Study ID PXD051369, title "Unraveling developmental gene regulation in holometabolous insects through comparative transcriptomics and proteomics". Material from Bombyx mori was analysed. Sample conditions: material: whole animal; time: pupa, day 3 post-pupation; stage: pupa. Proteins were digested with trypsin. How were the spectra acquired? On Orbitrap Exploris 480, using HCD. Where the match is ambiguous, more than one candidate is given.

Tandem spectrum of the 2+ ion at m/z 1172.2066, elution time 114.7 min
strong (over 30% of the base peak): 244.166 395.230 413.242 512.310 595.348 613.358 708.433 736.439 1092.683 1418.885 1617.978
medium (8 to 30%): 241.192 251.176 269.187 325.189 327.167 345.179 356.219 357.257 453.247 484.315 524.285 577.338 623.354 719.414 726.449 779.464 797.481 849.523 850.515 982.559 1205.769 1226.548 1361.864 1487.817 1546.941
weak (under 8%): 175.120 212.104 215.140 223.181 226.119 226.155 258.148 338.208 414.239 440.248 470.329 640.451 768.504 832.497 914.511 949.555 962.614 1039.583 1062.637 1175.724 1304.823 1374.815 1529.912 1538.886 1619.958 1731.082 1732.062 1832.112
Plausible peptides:
#1 [Acetyl]-LLSGVTIAQGGVLPNIQAVLLPK [0.90]
PTMs: acetylation on the N-terminus
Calculated mass: 2342.3937 Da
Error: +2.1 ppm
Bonds covered: 15 of 22
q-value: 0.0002
Protein match: Histone H2A (H2A-L2, B9A9Z3)
Protein's organism: Bombyx mori
Observed mass: 2342.399 Da
Order taken from the database: L1-L2, P14-I16, Q17-L20, P22-K23
Fragment matches: 212.10 = int PN; 215.14 = int TI; 226.16 = y2-H2O; 241.19 = a2; 244.17 = y2; 251.18 = b2-H2O; 258.15 = int LSG; 269.19 = b2; 325.19 = int LPN; 338.21 = b3-H2O; 345.18 = int SGVT; 356.22 = b3; 357.26 = y3; 395.23 = b4-H2O; 413.24 = b4; 414.24 = int TIAQ; 453.25 = int PNIQ; 484.32 = a5; 512.31 = b5; 524.29 = int PNIQA; 595.35 = b6-H2O; 613.36 = b6; 623.35 = int PNIQAV; 708.43 = b7-H2O; 726.45 = b7; 768.50 = y7; 779.46 = b8-H2O; 797.48 = b8; 982.56 = b10; 1039.58 = b11; 1092.68 = y10; 1205.77 = y11; 1304.82 = y12; 1361.86 = y13; 1418.89 = y14; 1529.91 = y15-NH3; 1546.94 = y15; 1617.98 = y16; 1731.08 = y17; 1832.11 = y18